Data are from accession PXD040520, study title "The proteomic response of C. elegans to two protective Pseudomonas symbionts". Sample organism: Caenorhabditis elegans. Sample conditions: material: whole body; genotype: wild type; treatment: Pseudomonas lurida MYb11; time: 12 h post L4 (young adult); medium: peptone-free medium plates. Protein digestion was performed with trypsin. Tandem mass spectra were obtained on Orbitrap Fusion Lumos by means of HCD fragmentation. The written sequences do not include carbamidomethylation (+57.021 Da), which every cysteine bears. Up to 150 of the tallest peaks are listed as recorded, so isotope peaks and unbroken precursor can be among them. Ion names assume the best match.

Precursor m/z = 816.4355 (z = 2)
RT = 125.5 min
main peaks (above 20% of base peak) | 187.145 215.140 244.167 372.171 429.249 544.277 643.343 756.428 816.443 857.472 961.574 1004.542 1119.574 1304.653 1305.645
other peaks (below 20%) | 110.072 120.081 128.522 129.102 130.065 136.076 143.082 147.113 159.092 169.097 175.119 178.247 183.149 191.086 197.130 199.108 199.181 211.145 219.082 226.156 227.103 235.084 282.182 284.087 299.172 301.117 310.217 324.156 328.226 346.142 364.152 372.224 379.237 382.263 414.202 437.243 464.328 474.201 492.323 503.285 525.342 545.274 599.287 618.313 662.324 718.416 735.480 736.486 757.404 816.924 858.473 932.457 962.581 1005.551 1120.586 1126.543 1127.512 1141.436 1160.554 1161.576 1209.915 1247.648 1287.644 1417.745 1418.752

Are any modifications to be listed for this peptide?
Yes. Mods: deamidation on N11.

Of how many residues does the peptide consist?
The peptide is 16 residues long.

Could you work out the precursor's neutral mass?
1630.856 Da, the result of (m/z minus 1.00728) times 2.

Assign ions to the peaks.
y1 (147.113), y2 (244.167), y4 (372.224), y5 (429.249), y6 (544.277), y7 (643.343), y8 (756.428), y9 (857.472), y10 (1004.542), y11 (1119.574), y12 (1247.648), y13 (1304.653), y14 (1417.745), b2 (215.140), b3 (328.226), y1-H2O (129.102), y2-H2O (226.156), y13-NH3 (1287.644), y15-NH3++ (757.404), b2-H2O (197.130), b3-H2O (310.217), a2 (187.145), precursor++ (816.443), internal AP (169.097), internal IGQ (299.172), internal GQD (301.117), internal DFT-H2O (346.142), internal DFT (364.152), internal IGQD (414.202), immonium F (120.081), y9 iso1 (858.473), y10 iso1 (1005.551), y11 iso1 (1120.586), y14 iso1 (1418.752)

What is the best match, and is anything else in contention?
TLIGQDFTLVN[Deamidated]GGAPK - very strong

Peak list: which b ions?
b2 and b3.

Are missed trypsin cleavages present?
None.

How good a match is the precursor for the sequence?
Error in ppm: -0.1 (calculated m/z 816.4356).